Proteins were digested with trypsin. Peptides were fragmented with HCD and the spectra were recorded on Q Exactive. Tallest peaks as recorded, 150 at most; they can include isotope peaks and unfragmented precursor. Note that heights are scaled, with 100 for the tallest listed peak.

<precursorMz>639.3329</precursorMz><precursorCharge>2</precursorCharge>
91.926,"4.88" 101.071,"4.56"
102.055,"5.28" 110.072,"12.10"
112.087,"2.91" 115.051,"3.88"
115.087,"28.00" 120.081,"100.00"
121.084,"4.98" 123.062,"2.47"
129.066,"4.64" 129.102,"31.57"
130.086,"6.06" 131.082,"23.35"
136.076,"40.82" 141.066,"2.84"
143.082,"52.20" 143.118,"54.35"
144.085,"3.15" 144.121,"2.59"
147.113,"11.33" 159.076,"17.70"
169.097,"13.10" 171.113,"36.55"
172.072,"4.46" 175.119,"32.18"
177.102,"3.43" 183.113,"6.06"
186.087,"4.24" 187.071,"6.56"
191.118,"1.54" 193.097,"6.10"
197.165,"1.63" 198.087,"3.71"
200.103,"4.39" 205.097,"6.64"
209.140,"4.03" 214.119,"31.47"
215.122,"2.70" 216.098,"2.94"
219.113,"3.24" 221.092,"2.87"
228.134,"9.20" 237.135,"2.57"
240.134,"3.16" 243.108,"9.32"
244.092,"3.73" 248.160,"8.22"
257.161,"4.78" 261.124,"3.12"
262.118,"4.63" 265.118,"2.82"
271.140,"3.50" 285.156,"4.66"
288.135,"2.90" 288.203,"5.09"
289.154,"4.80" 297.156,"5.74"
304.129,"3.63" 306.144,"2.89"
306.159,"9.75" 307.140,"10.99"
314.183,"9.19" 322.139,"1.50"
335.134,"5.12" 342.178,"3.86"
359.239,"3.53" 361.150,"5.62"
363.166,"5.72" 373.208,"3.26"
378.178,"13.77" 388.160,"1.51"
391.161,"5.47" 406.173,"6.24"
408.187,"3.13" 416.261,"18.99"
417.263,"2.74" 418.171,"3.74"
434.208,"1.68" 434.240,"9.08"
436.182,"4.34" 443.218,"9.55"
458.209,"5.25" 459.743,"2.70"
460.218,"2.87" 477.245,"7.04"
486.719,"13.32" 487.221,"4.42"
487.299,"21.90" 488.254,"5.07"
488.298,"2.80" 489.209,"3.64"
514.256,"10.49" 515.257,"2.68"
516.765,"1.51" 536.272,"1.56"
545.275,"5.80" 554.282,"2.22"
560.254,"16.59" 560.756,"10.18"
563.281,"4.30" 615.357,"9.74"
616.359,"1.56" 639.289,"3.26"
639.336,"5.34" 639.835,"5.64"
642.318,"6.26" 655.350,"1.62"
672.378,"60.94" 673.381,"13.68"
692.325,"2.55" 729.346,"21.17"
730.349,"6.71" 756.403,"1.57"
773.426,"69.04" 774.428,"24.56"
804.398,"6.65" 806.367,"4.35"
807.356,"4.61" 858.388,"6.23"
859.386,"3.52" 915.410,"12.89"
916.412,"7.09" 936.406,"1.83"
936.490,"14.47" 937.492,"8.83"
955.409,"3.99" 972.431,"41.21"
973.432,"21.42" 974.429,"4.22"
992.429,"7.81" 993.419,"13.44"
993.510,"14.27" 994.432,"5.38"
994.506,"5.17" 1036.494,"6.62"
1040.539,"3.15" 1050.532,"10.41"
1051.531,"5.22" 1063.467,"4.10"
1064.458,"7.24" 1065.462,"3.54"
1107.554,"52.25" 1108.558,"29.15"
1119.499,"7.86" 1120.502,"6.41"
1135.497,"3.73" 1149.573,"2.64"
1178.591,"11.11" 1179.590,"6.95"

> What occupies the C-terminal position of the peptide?
Arginine (R).

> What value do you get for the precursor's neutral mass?
1276.651 Da, found by subtracting 1.00728 from the m/z and multiplying the difference by 2.

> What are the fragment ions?
imm. Q at 101.071 | imm. R-NH3 at 112.087 | imm. Y at 136.076 | a2 at 143.118 | a2 iso1 at 144.121 | b2 at 171.113 | internal GGG at 172.072 | y1 at 175.119 | internal AGG at 186.087 | internal AGA at 200.103 | b3 at 228.134 | internal AGGG at 243.108 | a4 at 257.161 | b4 at 285.156 | y2 at 288.203 | internal GYT-H2O at 304.129 | a5 at 314.183 | internal GYT at 322.139 | internal GGGY at 335.134 | b5 at 342.178 | y3 at 359.239 | y4 at 416.261 | y4 iso1 at 417.263 | y9-H2O++ at 459.743 | y5 at 487.299 | y10-H2O++ at 488.254 | y5 iso1 at 488.298 | y11-H2O++ at 516.765 | y12-H2O++ at 545.275 | y12++ at 554.282 | y6 at 615.357 | y6 iso1 at 616.359 | precursor++ at 639.336 | precursor++ iso1 at 639.835 | y7-NH3 at 655.350 | y7 at 672.378 | y7 iso1 at 673.381 | y8-NH3 at 756.403 | y8 at 773.426 | y8 iso1 at 774.428 | y9 at 936.490 | y9 iso1 at 937.492 | y10 at 993.510 | y10 iso1 at 994.506 | y11 at 1050.532 | y11 iso1 at 1051.531 | y12 at 1107.554 | y12 iso1 at 1108.558 | y13 at 1178.591 | y13 iso1 at 1179.590

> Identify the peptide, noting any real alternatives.
VAGGGYTGQAGAIR [99%]